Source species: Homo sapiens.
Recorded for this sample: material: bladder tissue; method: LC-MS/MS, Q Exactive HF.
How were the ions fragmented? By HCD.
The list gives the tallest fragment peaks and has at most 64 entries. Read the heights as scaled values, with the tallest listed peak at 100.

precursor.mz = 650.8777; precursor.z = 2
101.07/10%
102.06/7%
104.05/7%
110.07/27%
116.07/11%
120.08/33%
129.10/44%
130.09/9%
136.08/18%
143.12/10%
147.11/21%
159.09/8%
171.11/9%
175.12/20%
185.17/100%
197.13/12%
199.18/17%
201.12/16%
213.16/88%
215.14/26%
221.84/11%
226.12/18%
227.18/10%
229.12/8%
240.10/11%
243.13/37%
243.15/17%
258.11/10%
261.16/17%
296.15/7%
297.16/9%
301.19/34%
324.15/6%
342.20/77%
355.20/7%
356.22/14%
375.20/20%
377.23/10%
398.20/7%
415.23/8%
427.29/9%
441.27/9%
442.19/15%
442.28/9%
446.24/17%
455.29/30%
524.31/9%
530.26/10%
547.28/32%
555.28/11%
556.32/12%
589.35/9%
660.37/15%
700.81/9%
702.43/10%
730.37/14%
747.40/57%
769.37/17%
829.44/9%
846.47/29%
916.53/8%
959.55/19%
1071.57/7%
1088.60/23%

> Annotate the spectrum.
mz,ion
261.16,y2
375.20,y3
446.24,y4
547.28,y5
660.37,y6
747.40,y7
846.47,y8
959.55,y9
1088.60,y10
213.16,b2
342.20,b3
455.29,b4
243.15,y2-H2O
530.26,y5-NH3
730.37,y7-NH3
829.44,y8-NH3
1071.57,y10-NH3
185.17,a2
427.29,a4
197.13,IT-H2O internal
201.12,SI internal
215.14,IT internal
243.13,LE internal
356.22,LEL internal
415.23,TANK internal
102.06,Imm-E

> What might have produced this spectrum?
VLELVSITANKN
Probability correct: 99%

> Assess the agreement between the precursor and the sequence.
The calculated m/z is 650.8772, so the error is +0.8 ppm.